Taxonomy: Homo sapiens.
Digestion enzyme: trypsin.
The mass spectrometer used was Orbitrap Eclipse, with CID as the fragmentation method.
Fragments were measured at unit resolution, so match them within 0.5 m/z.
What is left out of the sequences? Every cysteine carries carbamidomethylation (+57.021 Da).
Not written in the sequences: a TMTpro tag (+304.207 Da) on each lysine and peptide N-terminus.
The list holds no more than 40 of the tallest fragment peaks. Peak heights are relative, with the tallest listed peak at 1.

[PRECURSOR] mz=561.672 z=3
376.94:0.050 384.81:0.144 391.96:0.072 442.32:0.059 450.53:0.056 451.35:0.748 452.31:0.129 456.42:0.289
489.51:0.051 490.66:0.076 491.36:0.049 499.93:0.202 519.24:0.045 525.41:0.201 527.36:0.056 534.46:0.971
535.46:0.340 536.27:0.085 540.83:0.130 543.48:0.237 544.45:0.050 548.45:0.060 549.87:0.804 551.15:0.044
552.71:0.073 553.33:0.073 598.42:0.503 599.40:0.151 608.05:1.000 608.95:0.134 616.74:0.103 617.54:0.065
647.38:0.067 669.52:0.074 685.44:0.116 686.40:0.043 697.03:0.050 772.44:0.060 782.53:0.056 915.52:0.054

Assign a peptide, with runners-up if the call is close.
PAPVLESSFK
Estimated confidence: 0.99

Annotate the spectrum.
451.35 y1, 598.42 y2, 685.44 y3, 772.44 y4, 669.52 b4, 782.53 b5, 391.96 b5++, 456.42 b6++, 499.93 b7++, 543.48 b8++, 616.74 b9++, 534.46 b8-H2O++, 608.05 b9-H2O++, 452.31 y1 13C, 599.40 y2 13C, 686.40 y3 13C

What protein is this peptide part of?
AP-3 complex subunit beta-2 (AP3B2, Q13367), residues 608 to 617.